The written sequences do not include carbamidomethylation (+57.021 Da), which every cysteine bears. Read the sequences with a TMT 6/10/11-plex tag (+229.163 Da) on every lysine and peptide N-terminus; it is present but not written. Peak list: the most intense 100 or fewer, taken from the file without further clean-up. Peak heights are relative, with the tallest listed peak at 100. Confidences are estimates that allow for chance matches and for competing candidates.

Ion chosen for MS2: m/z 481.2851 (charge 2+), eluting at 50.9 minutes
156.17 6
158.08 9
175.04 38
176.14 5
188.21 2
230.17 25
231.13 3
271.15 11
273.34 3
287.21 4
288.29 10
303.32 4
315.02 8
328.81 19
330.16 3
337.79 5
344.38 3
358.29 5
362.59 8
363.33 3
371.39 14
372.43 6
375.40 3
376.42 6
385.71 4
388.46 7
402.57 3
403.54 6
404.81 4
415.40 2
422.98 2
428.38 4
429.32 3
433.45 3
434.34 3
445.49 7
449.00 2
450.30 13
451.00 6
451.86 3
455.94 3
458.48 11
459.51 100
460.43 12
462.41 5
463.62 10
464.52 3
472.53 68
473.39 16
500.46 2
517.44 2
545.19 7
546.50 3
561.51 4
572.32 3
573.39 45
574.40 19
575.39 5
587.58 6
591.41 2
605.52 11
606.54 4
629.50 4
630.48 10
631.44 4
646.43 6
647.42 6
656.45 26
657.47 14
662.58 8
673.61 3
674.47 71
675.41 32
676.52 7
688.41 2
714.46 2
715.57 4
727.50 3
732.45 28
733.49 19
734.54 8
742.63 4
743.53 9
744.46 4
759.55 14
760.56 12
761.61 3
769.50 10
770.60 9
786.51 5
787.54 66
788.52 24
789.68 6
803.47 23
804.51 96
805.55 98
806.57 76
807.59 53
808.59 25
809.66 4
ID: GTGQTIR
Certainty: 0.99
Modifications: only the fixed ones; Intensity explained: 31%; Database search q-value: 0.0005
Annotation:
175.04: y1+ +R
288.29: y2+ +I
517.44: y4+ +QT
574.40: y5+ +G
675.41: y6+ +T
287.21: b1+ +G
573.39: b4+ +TGQ
674.47: b5+ +T
787.54: b6+ +I
656.45: b5-H2O+
769.50: b6-H2O+
759.55: a6+
472.53: precursor-H2O++
575.39: y5+ isotope
676.52: y6+ isotope
788.52: b6+ isotope

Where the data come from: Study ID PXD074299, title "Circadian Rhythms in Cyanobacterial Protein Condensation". Biological source: Synechococcus elongatus PCC 7942 = FACHB-805. Pellet and supernatant proteins chloroform-methanol extracted, trypsin digested, TMT labelled and fractionated; nano C18 Reprosil column, 180 min ACN gradient, Orbitrap Fusion Lumos DDA top20 HCD. Recorded for this sample: strain: PCC 7942; time: dusk; extract: insoluble pellet fraction. Proteins were cut into peptides with trypsin. Note that the data were acquired on Orbitrap Fusion Lumos with CID fragmentation. Fragments were measured at unit resolution, so match them within 0.5 m/z.